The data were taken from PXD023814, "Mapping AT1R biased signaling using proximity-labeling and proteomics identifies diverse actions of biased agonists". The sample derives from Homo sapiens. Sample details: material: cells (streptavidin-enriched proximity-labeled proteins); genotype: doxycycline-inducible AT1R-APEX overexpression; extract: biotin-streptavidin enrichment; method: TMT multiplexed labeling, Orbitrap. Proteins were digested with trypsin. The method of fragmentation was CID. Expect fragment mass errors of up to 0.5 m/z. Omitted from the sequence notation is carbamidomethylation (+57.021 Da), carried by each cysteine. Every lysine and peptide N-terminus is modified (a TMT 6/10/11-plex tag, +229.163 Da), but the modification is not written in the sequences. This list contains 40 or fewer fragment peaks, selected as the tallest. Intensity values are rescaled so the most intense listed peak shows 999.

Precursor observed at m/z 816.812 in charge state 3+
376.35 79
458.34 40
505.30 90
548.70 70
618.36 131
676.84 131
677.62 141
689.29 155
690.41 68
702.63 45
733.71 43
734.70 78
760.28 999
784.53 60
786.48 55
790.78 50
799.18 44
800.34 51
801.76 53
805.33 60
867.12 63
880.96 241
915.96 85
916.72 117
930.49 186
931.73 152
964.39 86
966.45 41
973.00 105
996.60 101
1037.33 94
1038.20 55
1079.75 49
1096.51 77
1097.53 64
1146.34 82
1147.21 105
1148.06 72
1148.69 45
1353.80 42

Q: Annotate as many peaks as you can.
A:
376.35: y1
458.34: b2
505.30: y2
548.70: b9 2+
618.36: y3
676.84: y10 2+
689.29: y4
690.41: y4 isotope
702.63: b12 2+
760.28: b13 2+
800.34: y5-NH3
915.96: b16 2+
930.49: y6
966.45: b8-NH3
973.00: b17 2+
1037.33: b18 2+
1096.51: b9
1097.53: b9 isotope

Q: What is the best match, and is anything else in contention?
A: VEGRPGASLPPLDLQALEK 0.99

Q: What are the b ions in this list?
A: b2, b9, b12, b13, b16, b17 and b18.

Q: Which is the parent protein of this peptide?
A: Pyruvate carboxylase, mitochondrial (PC, P11498), residues 974 to 992.

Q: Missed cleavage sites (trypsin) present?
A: There are none.

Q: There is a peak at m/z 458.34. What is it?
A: m/z 458.34: b2, the first 2 residues (VE), charge 1+.